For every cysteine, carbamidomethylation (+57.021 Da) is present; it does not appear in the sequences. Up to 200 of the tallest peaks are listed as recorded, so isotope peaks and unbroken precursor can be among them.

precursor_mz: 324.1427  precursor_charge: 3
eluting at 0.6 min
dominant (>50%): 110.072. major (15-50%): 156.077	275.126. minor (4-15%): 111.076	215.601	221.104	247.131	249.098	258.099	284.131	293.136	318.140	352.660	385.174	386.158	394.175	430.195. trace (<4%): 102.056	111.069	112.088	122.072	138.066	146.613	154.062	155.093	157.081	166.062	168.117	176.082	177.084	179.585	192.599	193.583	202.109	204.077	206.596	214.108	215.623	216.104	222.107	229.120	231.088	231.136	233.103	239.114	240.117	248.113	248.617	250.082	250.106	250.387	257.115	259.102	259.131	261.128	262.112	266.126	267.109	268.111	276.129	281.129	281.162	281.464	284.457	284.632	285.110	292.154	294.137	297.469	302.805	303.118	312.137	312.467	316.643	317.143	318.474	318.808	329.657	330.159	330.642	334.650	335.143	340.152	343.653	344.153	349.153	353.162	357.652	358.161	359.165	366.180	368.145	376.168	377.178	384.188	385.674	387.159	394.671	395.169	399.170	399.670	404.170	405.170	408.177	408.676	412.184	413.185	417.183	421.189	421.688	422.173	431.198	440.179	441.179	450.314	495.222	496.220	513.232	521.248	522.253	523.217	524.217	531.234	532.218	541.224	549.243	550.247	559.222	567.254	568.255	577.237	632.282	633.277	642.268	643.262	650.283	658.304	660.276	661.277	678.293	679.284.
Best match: EHHHHHH
Probability correct: 0.99
Modified residues: none | Elemental formula: C41H51N19O10 | Precursor mass error: -0.4 ppm | Intensity explained: 74% | Backbone bonds with an ion: 6 of 6 | Observed mass: 969.406 Da
Peaks accounted for: 156.077 is y1, 293.136 is y2, 430.195 is y3, 215.601 is y3(2+), 567.254 is y4, 284.131 is y4(2+), 352.660 is y5(2+), 421.189 is y6(2+), 281.129 is y6(3+), 267.109 is b2, 404.170 is b3, 541.224 is b4, 678.293 is b5, 408.177 is b6(2+), 138.066 is y1-H2O, 275.126 is y2-H2O, 412.184 is y3-H2O, 549.243 is y4-H2O, 249.098 is b2-H2O, 386.158 is b3-H2O, 193.583 is b3-H2O(2+), 523.217 is b4-H2O, 262.112 is b4-H2O(2+), 660.276 is b5-H2O, 330.642 is b5-H2O(2+), 399.170 is b6-H2O(2+), 102.056 is a1, 239.114 is a2, 513.232 is a4, 318.140 is precursor-H2O(3+), 110.072 is imm(H), 111.076 is imm(H) 13C, 157.081 is y1 13C, 216.104 is y3(2+) 13C, 240.117 is a2 13C, 268.111 is b2 13C, 276.129 is y2-H2O 13C, 281.464 is y6(3+) 13C, 284.632 is y4(2+) 13C, 294.137 is y2 13C, 318.474 is precursor-H2O(3+) 13C, 318.808 is precursor-H2O(3+) 13C2, 353.162 is y5(2+) 13C, 387.159 is b3-H2O 13C, 399.670 is b6-H2O(2+) 13C, 405.170 is b3 13C, 408.676 is b6(2+) 13C, 413.185 is y3-H2O 13C, 421.688 is y6(2+) 13C, 431.198 is y3 13C, 524.217 is b4-H2O 13C, 550.247 is y4-H2O 13C, 568.255 is y4 13C, 661.277 is b5-H2O 13C

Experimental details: Species of origin: Homo sapiens. Precursors were fragmented using HCD.